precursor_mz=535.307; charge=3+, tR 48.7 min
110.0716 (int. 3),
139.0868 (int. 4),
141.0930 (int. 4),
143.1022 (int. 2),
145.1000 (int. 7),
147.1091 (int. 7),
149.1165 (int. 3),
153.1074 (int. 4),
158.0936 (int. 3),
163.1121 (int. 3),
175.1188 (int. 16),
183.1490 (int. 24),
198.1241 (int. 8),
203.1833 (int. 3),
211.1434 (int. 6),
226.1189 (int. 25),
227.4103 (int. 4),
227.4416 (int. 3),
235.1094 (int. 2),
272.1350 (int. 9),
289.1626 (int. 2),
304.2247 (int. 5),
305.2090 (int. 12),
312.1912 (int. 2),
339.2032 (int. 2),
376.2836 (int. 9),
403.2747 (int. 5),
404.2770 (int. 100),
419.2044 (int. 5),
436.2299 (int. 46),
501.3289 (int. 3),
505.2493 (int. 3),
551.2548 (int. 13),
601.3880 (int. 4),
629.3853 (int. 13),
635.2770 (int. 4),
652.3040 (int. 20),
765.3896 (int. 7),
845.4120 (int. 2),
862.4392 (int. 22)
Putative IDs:
1) (itraq8)-VPQLPITN(deam)FNR (prob. 0.99)
Modified residues: an iTRAQ 8-plex tag on the N-terminus and deamidation on N8 | Elemental formula: C66[13C]7H118N19[15N]O20 | Backbone bonds with an ion: 10 of 10 | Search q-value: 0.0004 | Residues whose order the peaks leave open: none
Matched peaks: 175.12 y1, 289.16 y2, 436.23 y3, 551.25 y4, 652.30 y5, 765.39 y6, 862.44 y7, 404.28 b1, 501.33 b2, 629.39 b3, 158.09 y1-17, 272.14 y2-17, 419.20 y3-17, 635.28 y5-17, 845.41 y7-17, 376.28 a1, 601.39 a3, 183.15 internal LP-28, 198.12 internal PQ-28, 211.14 internal LP, 226.12 internal PQ, 312.19 internal PIT, 339.20 internal PQL

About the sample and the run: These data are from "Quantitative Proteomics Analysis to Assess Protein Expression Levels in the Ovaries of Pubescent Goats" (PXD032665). Sample from Capra hircus. Sample details: strain: Anhui white goat; material: ovary; itraq mix: prepubertal and pubertal ovaries. Digestion enzyme: trypsin. Spectrometer: Q Exactive HF.